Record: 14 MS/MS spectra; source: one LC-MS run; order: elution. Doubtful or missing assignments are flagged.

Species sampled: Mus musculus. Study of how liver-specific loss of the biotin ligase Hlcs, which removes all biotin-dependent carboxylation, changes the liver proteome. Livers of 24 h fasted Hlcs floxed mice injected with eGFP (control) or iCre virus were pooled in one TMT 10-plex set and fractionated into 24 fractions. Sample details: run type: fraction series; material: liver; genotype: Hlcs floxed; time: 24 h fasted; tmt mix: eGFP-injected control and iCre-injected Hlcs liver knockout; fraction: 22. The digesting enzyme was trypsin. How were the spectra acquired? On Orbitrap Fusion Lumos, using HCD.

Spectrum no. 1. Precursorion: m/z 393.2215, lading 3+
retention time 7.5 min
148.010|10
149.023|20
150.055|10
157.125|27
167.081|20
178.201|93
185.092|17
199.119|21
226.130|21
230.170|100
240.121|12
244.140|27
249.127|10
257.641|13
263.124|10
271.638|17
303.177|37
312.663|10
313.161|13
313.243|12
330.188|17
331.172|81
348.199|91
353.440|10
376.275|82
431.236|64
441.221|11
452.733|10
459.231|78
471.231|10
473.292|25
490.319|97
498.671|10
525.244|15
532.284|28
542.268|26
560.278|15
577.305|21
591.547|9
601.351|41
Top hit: RSSQTQNK[+229.1629]
Estimated confidence: 99%
Interpreted peaks:
148.010|10 = ?
149.023|20 = ?
150.055|10 = ?
157.125|27 = ?
167.081|20 = ?
178.201|93 = ?
185.092|17 = ?
199.119|21 = ?
226.130|21 = b2-H2O
230.170|100 = cleaved tag
240.121|12 = ?
244.140|27 = b2
249.127|10 = ?
257.641|13 = ?
263.124|10 = ?
271.638|17 = b5-H2O²⁺
303.177|37 = a3
312.663|10 = ?
313.161|13 = b3-H2O
313.243|12 = ?
330.188|17 = ?
331.172|81 = b3
348.199|91 = ?
353.440|10 = ?
376.275|82 = y1
431.236|64 = a4
441.221|11 = b4-H2O
452.733|10 = ?
459.231|78 = b4
471.231|10 = ?
473.292|25 = y2-NH3
490.319|97 = y2
498.671|10 = ?
525.244|15 = ?
532.284|28 = a5
542.268|26 = b5-H2O
560.278|15 = b5
577.305|21 = ?
591.547|9 = ?
601.351|41 = y3-NH3

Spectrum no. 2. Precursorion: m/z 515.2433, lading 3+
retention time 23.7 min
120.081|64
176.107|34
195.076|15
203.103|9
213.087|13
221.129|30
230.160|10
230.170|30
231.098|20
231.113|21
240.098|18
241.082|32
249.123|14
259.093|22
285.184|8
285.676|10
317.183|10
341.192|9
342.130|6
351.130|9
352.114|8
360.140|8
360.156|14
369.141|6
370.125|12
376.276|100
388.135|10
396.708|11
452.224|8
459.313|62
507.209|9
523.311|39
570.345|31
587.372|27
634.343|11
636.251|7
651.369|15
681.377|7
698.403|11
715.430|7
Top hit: FTEEEEQQM[+15.9949]K[+229.1629]
Estimated confidence: 99%
Interpreted peaks:
120.081|64 = imm(F)
176.107|34 = ?
195.076|15 = ?
203.103|9 = internal-TE-CO
213.087|13 = internal-TE-H2O
221.129|30 = a2
230.160|10 = ?
230.170|30 = cleaved tag
231.098|20 = internal-TE
231.113|21 = b2-H2O
240.098|18 = ?
241.082|32 = internal-EE-H2O
249.123|14 = b2
259.093|22 = internal-EE
285.184|8 = ?
285.676|10 = ?
317.183|10 = ?
341.192|9 = ?
342.130|6 = internal-TEE-H2O
351.130|9 = ?
352.114|8 = ?
360.140|8 = internal-TEE
360.156|14 = b3-H2O
369.141|6 = ?
370.125|12 = internal-EEE-H2O
376.276|100 = y1
388.135|10 = internal-EEE
396.708|11 = ?
452.224|8 = ?
459.313|62 = y2-CH4SO
507.209|9 = b4
523.311|39 = y2
570.345|31 = ?
587.372|27 = y3-CH4SO
634.343|11 = y3-NH3
636.251|7 = b5
651.369|15 = y3
681.377|7 = ?
698.403|11 = ?
715.430|7 = y4-CH4SO

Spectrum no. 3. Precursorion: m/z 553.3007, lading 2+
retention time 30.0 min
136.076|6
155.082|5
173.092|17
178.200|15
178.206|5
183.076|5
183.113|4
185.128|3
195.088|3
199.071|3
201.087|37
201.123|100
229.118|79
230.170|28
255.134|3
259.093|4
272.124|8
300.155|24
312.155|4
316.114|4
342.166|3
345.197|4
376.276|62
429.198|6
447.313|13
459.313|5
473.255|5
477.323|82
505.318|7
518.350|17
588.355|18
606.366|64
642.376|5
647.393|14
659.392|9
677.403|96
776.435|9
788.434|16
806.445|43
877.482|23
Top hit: DLAEAETK[+229.1629]
Estimated confidence: 99%
Interpreted peaks:
136.076|6 = ?
155.082|5 = ?
173.092|17 = internal-AE-CO
178.200|15 = ?
178.206|5 = ?
183.076|5 = internal-AE-H2O
183.113|4 = ?
185.128|3 = internal-LA
195.088|3 = ?
199.071|3 = ?
201.087|37 = internal-AE
201.123|100 = a2
229.118|79 = b2
230.170|28 = cleaved tag
255.134|3 = ?
259.093|4 = ?
272.124|8 = internal-AEA
300.155|24 = b3
312.155|4 = ?
316.114|4 = ?
342.166|3 = ?
345.197|4 = ?
376.276|62 = y1
429.198|6 = b4
447.313|13 = ?
459.313|5 = y2-H2O
473.255|5 = ?
477.323|82 = y2
505.318|7 = ?
518.350|17 = ?
588.355|18 = y3-H2O
606.366|64 = y3
642.376|5 = ?
647.393|14 = ?
659.392|9 = y4-H2O
677.403|96 = y4
776.435|9 = ?
788.434|16 = y5-H2O
806.445|43 = y5
877.482|23 = y6

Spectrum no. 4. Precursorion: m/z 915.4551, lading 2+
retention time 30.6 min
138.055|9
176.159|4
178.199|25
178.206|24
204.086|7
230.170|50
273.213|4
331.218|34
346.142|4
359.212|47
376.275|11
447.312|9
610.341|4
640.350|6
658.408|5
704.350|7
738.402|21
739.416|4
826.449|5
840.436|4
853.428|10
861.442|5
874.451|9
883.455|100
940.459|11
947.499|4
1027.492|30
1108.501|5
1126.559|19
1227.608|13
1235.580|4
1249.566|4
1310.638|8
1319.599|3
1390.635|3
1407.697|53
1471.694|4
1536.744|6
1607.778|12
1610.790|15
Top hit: [+229.1629]-EPM[+15.9949]TVSSDQM[+31.9898]AK[+229.1629]
Estimated confidence: 85%
Other candidates: none of these - 15%
Interpreted peaks:
138.055|9 = ?
176.159|4 = ?
178.199|25 = ?
178.206|24 = ?
204.086|7 = ?
230.170|50 = cleaved tag
273.213|4 = ?
331.218|34 = a1
346.142|4 = internal-PM[+15.9949]T
359.212|47 = b1
376.275|11 = y1
447.312|9 = y2
610.341|4 = y3
640.350|6 = b4-CH4SO
658.408|5 = ?
704.350|7 = b4
738.402|21 = y4
739.416|4 = b5-CH4SO
826.449|5 = b6-CH4SO
840.436|4 = ?
853.428|10 = y5
861.442|5 = ?
874.451|9 = ?
883.455|100 = precursor-CH4SO²⁺
940.459|11 = y6
947.499|4 = ?
1027.492|30 = y7
1108.501|5 = ?
1126.559|19 = y8
1227.608|13 = y9
1235.580|4 = ?
1249.566|4 = ?
1310.638|8 = y10-CH4SO
1319.599|3 = b10-CH4SO
1390.635|3 = b11-CH4SO
1407.697|53 = y11-CH4SO
1471.694|4 = y11
1536.744|6 = ?
1607.778|12 = ?
1610.790|15 = ?

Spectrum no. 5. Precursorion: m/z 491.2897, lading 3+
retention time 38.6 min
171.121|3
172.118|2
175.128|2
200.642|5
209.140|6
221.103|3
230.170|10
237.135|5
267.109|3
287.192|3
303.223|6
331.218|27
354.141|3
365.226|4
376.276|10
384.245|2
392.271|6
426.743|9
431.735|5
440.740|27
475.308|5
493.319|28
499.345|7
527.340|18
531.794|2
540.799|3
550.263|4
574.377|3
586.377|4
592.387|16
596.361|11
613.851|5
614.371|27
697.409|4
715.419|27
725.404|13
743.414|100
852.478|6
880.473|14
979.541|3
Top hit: unidentified

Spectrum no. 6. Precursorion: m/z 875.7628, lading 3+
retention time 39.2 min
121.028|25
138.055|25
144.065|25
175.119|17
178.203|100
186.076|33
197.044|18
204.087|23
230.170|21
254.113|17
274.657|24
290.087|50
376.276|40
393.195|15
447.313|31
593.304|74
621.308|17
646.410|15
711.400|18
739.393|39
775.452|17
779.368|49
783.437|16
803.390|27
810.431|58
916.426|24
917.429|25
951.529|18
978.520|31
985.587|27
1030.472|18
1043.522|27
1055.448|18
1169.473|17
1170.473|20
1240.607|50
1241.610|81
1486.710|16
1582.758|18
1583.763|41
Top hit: [+229.1629]-M[+15.9949]GPQGSAPAPSSAPLNHGEPSSFR picked at isotope +1
Estimated confidence: 90%
Interpreted peaks:
121.028|25 = ?
138.055|25 = ?
144.065|25 = ?
175.119|17 = y1
178.203|100 = ?
186.076|33 = ?
197.044|18 = ?
204.087|23 = ?
230.170|21 = cleaved tag
254.113|17 = ?
274.657|24 = ?
290.087|50 = ?
376.276|40 = ?
393.195|15 = ?
447.313|31 = ?
593.304|74 = y5
621.308|17 = ?
646.410|15 = ?
711.400|18 = ?
739.393|39 = b6-CH4SO
775.452|17 = ?
779.368|49 = y7
783.437|16 = ?
803.390|27 = b6
810.431|58 = b7-CH4SO
916.426|24 = y8
917.429|25 = y8 M+1
951.529|18 = ?
978.520|31 = b9-CH4SO
985.587|27 = ?
1030.472|18 = y9
1043.522|27 = ?
1055.448|18 = ?
1169.473|17 = ?
1170.473|20 = ?
1240.607|50 = y11
1241.610|81 = y11 M+1
1486.710|16 = ?
1582.758|18 = y15
1583.763|41 = y15 M+1

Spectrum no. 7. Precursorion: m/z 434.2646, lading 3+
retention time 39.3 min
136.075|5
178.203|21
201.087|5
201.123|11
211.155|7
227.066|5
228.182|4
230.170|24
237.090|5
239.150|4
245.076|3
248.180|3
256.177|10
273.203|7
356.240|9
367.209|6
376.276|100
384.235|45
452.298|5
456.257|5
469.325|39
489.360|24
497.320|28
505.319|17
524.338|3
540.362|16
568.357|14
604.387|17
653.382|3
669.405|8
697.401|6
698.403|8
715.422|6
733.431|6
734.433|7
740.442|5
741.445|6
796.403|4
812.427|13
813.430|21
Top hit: RVQLAEDLK[+229.1629]
Estimated confidence: 99%
Interpreted peaks:
136.075|5 = ?
178.203|21 = ?
201.087|5 = internal-AE
201.123|11 = ?
211.155|7 = ?
227.066|5 = internal-ED-H2O
228.182|4 = a2
230.170|24 = cleaved tag
237.090|5 = ?
239.150|4 = b2-NH3
245.076|3 = internal-ED
248.180|3 = ?
256.177|10 = b2
273.203|7 = ?
356.240|9 = a3
367.209|6 = b3-NH3
376.276|100 = y1
384.235|45 = b3
452.298|5 = ?
456.257|5 = ?
469.325|39 = a4
489.360|24 = y2
497.320|28 = b4
505.319|17 = ?
524.338|3 = ?
540.362|16 = a5
568.357|14 = b5
604.387|17 = y3
653.382|3 = ?
669.405|8 = a6
697.401|6 = b6
698.403|8 = ?
715.422|6 = y4-H2O
733.431|6 = y4
734.433|7 = ?
740.442|5 = ?
741.445|6 = ?
796.403|4 = ?
812.427|13 = b7
813.430|21 = ?

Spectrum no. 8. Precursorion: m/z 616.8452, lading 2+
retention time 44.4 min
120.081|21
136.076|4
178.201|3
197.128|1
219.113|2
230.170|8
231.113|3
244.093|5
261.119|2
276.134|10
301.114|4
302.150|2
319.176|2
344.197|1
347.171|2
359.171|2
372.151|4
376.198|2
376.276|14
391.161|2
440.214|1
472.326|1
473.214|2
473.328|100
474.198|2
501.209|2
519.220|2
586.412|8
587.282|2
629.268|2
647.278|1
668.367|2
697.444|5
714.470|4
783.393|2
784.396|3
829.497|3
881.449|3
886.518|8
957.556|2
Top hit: AGFAGDQIPK[+229.1629]
Estimated confidence: 99%
Interpreted peaks:
120.081|21 = imm(F)
136.076|4 = ?
178.201|3 = ?
197.128|1 = ?
219.113|2 = internal-FA
230.170|8 = cleaved tag
231.113|3 = ?
244.093|5 = internal-DQ
261.119|2 = ?
276.134|10 = b3
301.114|4 = internal-GDQ
302.150|2 = ?
319.176|2 = a4
344.197|1 = ?
347.171|2 = b4
359.171|2 = ?
372.151|4 = internal-AGDQ
376.198|2 = ?
376.276|14 = y1
391.161|2 = internal-FAGD
440.214|1 = ?
472.326|1 = ?
473.214|2 = ?
473.328|100 = y2
474.198|2 = ?
501.209|2 = b6-H2O
519.220|2 = b6
586.412|8 = y3
587.282|2 = ?
629.268|2 = b7-H2O
647.278|1 = b7
668.367|2 = ?
697.444|5 = y4-NH3
714.470|4 = y4
783.393|2 = ?
784.396|3 = ?
829.497|3 = y5
881.449|3 = ?
886.518|8 = y6
957.556|2 = y7

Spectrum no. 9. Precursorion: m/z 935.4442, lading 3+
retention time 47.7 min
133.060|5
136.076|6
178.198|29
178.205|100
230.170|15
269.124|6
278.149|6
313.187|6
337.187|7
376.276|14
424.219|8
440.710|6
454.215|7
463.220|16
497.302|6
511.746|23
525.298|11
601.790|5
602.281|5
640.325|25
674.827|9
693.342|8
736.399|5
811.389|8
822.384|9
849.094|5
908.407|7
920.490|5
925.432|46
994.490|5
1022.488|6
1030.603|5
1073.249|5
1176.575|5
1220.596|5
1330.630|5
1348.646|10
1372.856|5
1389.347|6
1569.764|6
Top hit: [+229.1629]-GTHN[+0.9840]GNNPPTQPGLSPNGLNSGQMAN
Estimated confidence: 90%
Interpreted peaks:
133.060|5 = y1
136.076|6 = ?
178.198|29 = ?
178.205|100 = ?
230.170|15 = cleaved tag
269.124|6 = internal-PNG
278.149|6 = ?
313.187|6 = ?
337.187|7 = ?
376.276|14 = ?
424.219|8 = internal-PPTQ
440.710|6 = ?
454.215|7 = b7-H2O²⁺
463.220|16 = b7²⁺
497.302|6 = a3
511.746|23 = b8²⁺
525.298|11 = b3
601.790|5 = b10-H2O²⁺
602.281|5 = b10-NH3²⁺
640.325|25 = b4
674.827|9 = b11²⁺
693.342|8 = ?
736.399|5 = ?
811.389|8 = b6
822.384|9 = ?
849.094|5 = ?
908.407|7 = b7-NH3
920.490|5 = ?
925.432|46 = b7
994.490|5 = a8
1022.488|6 = b8
1030.603|5 = ?
1073.249|5 = ?
1176.575|5 = ?
1220.596|5 = b10
1330.630|5 = b11-H2O
1348.646|10 = b11
1372.856|5 = ?
1389.347|6 = ?
1569.764|6 = ?

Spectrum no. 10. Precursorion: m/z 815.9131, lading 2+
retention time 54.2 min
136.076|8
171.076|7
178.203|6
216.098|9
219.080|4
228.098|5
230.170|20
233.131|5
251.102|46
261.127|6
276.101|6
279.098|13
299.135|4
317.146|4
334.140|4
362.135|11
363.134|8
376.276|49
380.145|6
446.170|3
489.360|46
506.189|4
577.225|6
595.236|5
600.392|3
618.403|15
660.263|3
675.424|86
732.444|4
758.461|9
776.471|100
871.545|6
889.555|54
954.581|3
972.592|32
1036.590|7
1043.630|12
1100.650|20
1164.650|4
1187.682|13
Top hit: DYTSGAM[+15.9949]LTGELK[+229.1629]
Estimated confidence: 99%
Interpreted peaks:
136.076|8 = imm(Y)
171.076|7 = ?
178.203|6 = ?
216.098|9 = internal-SGA
219.080|4 = internal-AM[+15.9949]
228.098|5 = ?
230.170|20 = cleaved tag
233.131|5 = internal-M[+15.9949]L-CO
251.102|46 = a2
261.127|6 = internal-M[+15.9949]L
276.101|6 = internal-GAM[+15.9949]
279.098|13 = b2
299.135|4 = ?
317.146|4 = internal-TSGA
334.140|4 = ?
362.135|11 = b3-H2O
363.134|8 = internal-SGAM[+15.9949]
376.276|49 = y1
380.145|6 = b3
446.170|3 = ?
489.360|46 = y2
506.189|4 = b5-H2O
577.225|6 = b6-H2O
595.236|5 = b6
600.392|3 = y3-H2O
618.403|15 = y3
660.263|3 = ?
675.424|86 = y4
732.444|4 = ?
758.461|9 = y5-H2O
776.471|100 = y5
871.545|6 = y6-H2O
889.555|54 = y6
954.581|3 = ?
972.592|32 = y7-CH4SO
1036.590|7 = y7
1043.630|12 = y8-CH4SO
1100.650|20 = y9-CH4SO
1164.650|4 = y9
1187.682|13 = y10-CH4SO

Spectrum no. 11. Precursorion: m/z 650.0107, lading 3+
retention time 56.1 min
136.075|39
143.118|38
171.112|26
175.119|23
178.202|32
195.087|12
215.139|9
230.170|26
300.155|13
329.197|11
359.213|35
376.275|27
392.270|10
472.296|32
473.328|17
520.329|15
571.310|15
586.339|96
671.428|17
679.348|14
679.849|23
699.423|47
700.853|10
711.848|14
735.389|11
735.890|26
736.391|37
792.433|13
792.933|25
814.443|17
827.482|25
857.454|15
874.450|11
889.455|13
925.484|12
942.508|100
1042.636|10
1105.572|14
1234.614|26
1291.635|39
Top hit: [+229.1629]-EINLQDYEGH[+15.9949]QK[+229.1629]
Estimated confidence: 30%
Other candidates: none of these - 70%
Interpreted peaks:
136.075|39 = imm(Y)
143.118|38 = ?
171.112|26 = ?
175.119|23 = ?
178.202|32 = ?
195.087|12 = ?
215.139|9 = ?
230.170|26 = cleaved tag
300.155|13 = ?
329.197|11 = y3²⁺
359.213|35 = b1
376.275|27 = y1
392.270|10 = ?
472.296|32 = b2
473.328|17 = ?
520.329|15 = ?
571.310|15 = ?
586.339|96 = b3
671.428|17 = a4
679.348|14 = ?
679.849|23 = ?
699.423|47 = b4
700.853|10 = ?
711.848|14 = ?
735.389|11 = ?
735.890|26 = ?
736.391|37 = ?
792.433|13 = ?
792.933|25 = ?
814.443|17 = ?
827.482|25 = b5
857.454|15 = ?
874.450|11 = ?
889.455|13 = ?
925.484|12 = b6-NH3
942.508|100 = b6
1042.636|10 = ?
1105.572|14 = b7
1234.614|26 = b8
1291.635|39 = b9

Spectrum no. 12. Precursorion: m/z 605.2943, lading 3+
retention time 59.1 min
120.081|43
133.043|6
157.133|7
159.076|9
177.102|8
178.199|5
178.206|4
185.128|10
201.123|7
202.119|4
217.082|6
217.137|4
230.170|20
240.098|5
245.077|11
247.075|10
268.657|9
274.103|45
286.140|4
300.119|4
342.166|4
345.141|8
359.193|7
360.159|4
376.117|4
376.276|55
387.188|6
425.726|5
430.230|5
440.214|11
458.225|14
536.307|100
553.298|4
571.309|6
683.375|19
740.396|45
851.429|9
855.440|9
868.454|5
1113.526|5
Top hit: TGDIALMDEQGFC[+57.0215]K[+229.1629]
Estimated confidence: 99%
Interpreted peaks:
120.081|43 = imm(F)
133.043|6 = imm(C(cam))
157.133|7 = internal-IA-CO
159.076|9 = b2
177.102|8 = ?
178.199|5 = ?
178.206|4 = ?
185.128|10 = internal-IA
201.123|7 = ?
202.119|4 = ?
217.082|6 = internal-DE-CO
217.137|4 = ?
230.170|20 = cleaved tag
240.098|5 = ?
245.077|11 = internal-DE
247.075|10 = internal-MD
268.657|9 = y2²⁺
274.103|45 = b3
286.140|4 = internal-GDI
300.119|4 = ?
342.166|4 = ?
345.141|8 = ?
359.193|7 = a4
360.159|4 = internal-LMD
376.117|4 = internal-MDE
376.276|55 = y1
387.188|6 = b4
425.726|5 = ?
430.230|5 = a5
440.214|11 = b5-H2O
458.225|14 = b5
536.307|100 = y2
553.298|4 = b6-H2O
571.309|6 = b6
683.375|19 = y3
740.396|45 = y4
851.429|9 = y5-NH3
855.440|9 = ?
868.454|5 = y5
1113.526|5 = ?

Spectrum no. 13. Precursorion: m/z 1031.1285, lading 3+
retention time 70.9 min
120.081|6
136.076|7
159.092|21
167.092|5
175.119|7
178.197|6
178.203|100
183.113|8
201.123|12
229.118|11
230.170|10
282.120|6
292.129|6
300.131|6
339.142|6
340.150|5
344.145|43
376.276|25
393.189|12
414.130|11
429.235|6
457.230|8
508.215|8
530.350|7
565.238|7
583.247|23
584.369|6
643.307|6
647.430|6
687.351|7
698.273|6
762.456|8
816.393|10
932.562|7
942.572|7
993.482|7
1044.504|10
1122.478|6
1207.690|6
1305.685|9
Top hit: LDDLWEDIAYGLQDQGHSHLSDPEGHSG
Estimated confidence: 90%
Interpreted peaks:
120.081|6 = ?
136.076|7 = imm(Y)
159.092|21 = imm(W)
167.092|5 = ?
175.119|7 = ?
178.197|6 = ?
178.203|100 = ?
183.113|8 = ?
201.123|12 = a2
229.118|11 = b2
230.170|10 = ?
282.120|6 = y3-H2O
292.129|6 = y6²⁺
300.131|6 = y3
339.142|6 = y4-H2O
340.150|5 = ?
344.145|43 = b3
376.276|25 = ?
393.189|12 = ?
414.130|11 = ?
429.235|6 = a4
457.230|8 = b4
508.215|8 = internal-PEGHS
530.350|7 = ?
565.238|7 = y6-H2O
583.247|23 = y6
584.369|6 = ?
643.307|6 = b5
647.430|6 = ?
687.351|7 = ?
698.273|6 = y7
762.456|8 = ?
816.393|10 = ?
932.562|7 = ?
942.572|7 = ?
993.482|7 = ?
1044.504|10 = ?
1122.478|6 = y11
1207.690|6 = ?
1305.685|9 = ?

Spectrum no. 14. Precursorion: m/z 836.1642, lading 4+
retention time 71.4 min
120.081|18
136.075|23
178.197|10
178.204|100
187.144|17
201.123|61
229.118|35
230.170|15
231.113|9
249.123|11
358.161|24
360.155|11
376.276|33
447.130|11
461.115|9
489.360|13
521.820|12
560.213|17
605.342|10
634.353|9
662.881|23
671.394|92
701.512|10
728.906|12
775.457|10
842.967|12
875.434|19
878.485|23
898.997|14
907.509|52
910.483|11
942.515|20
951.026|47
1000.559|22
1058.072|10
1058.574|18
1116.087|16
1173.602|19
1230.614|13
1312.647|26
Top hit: DLEFTIYDDDDVSPFLDGLEERPQRK[+229.1629]
Estimated confidence: 90%
Interpreted peaks:
120.081|18 = imm(F)
136.075|23 = imm(Y)
178.197|10 = ?
178.204|100 = ?
187.144|17 = ?
201.123|61 = a2
229.118|35 = b2
230.170|15 = cleaved tag
231.113|9 = internal-FT-H2O
249.123|11 = internal-FT
358.161|24 = b3
360.155|11 = ?
376.276|33 = y1
447.130|11 = ?
461.115|9 = internal-DDDD
489.360|13 = ?
521.820|12 = y6²⁺
560.213|17 = ?
605.342|10 = y13³⁺
634.353|9 = y14³⁺
662.881|23 = y9-NH3²⁺
671.394|92 = y9²⁺
701.512|10 = ?
728.906|12 = y10²⁺
775.457|10 = ?
842.967|12 = ?
875.434|19 = ?
878.485|23 = ?
898.997|14 = y13-NH3²⁺
907.509|52 = y13²⁺
910.483|11 = ?
942.515|20 = y14-NH3²⁺
951.026|47 = y14²⁺
1000.559|22 = y15²⁺
1058.072|10 = y16²⁺
1058.574|18 = y16²⁺ M+1
1116.087|16 = ?
1173.602|19 = ?
1230.614|13 = y19²⁺
1312.647|26 = ?